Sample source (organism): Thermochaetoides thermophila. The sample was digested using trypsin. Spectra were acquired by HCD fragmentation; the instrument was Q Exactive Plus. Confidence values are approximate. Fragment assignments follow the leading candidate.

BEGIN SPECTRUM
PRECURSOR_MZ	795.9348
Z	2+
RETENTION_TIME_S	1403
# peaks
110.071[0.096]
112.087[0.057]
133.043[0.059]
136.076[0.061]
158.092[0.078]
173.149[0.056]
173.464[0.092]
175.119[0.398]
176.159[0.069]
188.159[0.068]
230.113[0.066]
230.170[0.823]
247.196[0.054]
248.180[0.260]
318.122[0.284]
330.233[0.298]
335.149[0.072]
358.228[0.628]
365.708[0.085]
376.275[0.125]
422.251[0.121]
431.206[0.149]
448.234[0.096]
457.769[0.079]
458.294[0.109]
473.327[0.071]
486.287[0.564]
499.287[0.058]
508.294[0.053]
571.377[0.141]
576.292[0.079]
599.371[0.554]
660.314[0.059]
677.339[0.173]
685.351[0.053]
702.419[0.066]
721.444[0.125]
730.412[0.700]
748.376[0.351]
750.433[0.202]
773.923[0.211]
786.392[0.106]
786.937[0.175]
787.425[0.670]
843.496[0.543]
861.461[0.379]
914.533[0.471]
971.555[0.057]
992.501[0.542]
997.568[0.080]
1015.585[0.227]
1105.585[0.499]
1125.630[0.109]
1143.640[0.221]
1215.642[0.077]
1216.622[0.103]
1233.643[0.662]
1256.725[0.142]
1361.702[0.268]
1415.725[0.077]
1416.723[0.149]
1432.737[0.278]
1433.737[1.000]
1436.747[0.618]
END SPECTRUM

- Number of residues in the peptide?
  Peptide length = 11 residues.

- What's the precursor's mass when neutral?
  1589.855 Da, obtained as 2 × (m/z − 1.00728).

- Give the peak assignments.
  112.09 (R-NH3 immonium) | 133.04 (C(cam) immonium) | 158.09 (y1-NH3) | 175.12 (y1) | 230.11 (internal TQ) | 230.17 (tag ion) | 318.12 (y2-NH3) | 330.23 (a1) | 335.15 (y2) | 358.23 (b1) | 431.21 (y3-NH3) | 448.23 (y3) | 458.29 (a2) | 486.29 (b2) | 571.38 (a3) | 576.29 (y4) | 599.37 (b3) | 660.31 (y5-NH3) | 677.34 (y5) | 702.42 (a4) | 730.41 (b4) | 748.38 (y6) | 786.94 (precursor-H2O++) | 787.43 (precursor-NH3++) | 843.50 (b5) | 861.46 (y7) | 914.53 (b6) | 992.50 (y8) | 997.57 (b7-H2O) | 1015.59 (b7) | 1105.59 (y9) | 1125.63 (b8-H2O) | 1143.64 (b8) | 1215.64 (y10-H2O) | 1216.62 (y10-NH3) | 1233.64 (y10) | 1256.73 (b9)

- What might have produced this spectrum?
  (tmt)-QQLMLATQLC(cam)R
Chance of being right: 0.99

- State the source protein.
  T-complex protein 1 subunit epsilon (CTHT_0044220, G0S918, Chaetomium thermophilum), residues 523 to 533.

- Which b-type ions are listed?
  b1, b2, b3, b4, b5, b6, b7, b8 and b9.

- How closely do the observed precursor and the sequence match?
  Taking 795.9365 as the calculated m/z, the error equals -2.1 ppm.